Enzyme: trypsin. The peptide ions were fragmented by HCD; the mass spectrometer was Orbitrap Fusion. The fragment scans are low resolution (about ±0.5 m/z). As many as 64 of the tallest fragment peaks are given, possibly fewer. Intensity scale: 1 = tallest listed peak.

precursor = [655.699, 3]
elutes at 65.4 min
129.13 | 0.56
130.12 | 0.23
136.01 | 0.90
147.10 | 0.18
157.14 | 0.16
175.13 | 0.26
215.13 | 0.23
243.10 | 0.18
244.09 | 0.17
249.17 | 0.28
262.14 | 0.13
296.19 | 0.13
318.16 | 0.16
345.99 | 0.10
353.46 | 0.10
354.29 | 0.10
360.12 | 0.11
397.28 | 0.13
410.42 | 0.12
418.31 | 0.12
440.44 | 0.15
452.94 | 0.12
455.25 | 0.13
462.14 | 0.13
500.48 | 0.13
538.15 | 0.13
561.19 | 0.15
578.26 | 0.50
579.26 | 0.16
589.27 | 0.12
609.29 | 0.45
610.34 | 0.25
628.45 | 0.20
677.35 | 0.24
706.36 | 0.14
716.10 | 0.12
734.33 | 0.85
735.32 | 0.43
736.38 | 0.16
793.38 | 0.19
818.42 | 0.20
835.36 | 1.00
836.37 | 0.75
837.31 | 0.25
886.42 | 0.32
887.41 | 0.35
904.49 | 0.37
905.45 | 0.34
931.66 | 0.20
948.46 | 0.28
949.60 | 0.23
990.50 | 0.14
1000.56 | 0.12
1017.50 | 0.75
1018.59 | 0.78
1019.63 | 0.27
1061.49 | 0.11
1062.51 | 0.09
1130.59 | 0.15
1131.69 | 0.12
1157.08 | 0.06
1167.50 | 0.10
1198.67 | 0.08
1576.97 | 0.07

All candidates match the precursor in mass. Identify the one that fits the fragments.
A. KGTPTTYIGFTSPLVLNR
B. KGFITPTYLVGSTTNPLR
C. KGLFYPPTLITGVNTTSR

Answer: C

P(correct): 0.99
Fragment annotation: 175.13 y1; 262.14 y2; 578.26 y5; 677.35 y6; 734.33 y7; 835.36 y8; 948.46 y9; 1061.49 y10; 609.29 b5; 706.36 b6; 904.49 b8; 452.94 b8 2+; 1017.50 b9; 1130.59 b10; 157.14 y1-H2O; 561.19 y5-NH3; 818.42 y8-NH3; 886.42 b8-H2O; 500.48 b9-H2O 2+; 418.31 y8 2+ or a4; 793.38 b15-NH3 2+ or b15-H2O 2+; 136.01 imm Y; 579.26 y5 isotope; 735.32 y7 isotope; 1062.51 y10 isotope; 1131.69 b10 isotope